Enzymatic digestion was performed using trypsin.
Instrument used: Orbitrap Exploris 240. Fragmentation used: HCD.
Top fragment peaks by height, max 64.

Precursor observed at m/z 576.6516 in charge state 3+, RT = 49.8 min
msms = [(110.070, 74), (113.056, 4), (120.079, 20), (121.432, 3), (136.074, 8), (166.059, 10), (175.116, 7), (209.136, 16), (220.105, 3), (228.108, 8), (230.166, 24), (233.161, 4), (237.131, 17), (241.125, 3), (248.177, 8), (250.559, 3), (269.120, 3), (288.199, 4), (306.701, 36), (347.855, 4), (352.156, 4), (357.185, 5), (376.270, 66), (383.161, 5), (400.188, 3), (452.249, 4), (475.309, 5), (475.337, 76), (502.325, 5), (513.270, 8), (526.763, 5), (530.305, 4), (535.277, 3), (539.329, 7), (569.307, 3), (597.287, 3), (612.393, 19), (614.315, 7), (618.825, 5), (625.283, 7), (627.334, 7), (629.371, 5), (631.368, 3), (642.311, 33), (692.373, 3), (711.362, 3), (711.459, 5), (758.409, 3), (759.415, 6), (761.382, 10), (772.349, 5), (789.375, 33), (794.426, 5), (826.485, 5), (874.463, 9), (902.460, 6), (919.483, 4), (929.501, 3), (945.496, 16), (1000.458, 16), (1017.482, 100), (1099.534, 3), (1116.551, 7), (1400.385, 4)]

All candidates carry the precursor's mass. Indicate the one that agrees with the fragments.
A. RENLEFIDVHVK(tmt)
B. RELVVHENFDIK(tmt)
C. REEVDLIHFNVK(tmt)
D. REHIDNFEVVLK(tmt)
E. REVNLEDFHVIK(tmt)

A, that is, RENLEFIDVHVK(tmt). b and y ions matched to peaks: 13 for A, 1 for B, 2 for C, 2 for D and 1 for E.

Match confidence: confident
Fragment annotation: y1 376.270, y2 475.337, y3 612.393, y3++ 306.701, y4 711.459, y5 826.485, b3 400.188, b4 513.270, b5 642.311, b6 789.375, b7 902.460, b8 1017.482, b9 1116.551, b2-NH3 269.120, b3-NH3 383.161, b5-NH3 625.283, b6-NH3 772.349, b8-NH3 1000.458, b9-NH3 1099.534, a5 614.315, a6 761.382, a7 874.463, internal VH-CO 209.136, internal VH 237.131, internal DVH 352.156, H immonium 110.070, F immonium 120.079, cleaved tag 230.166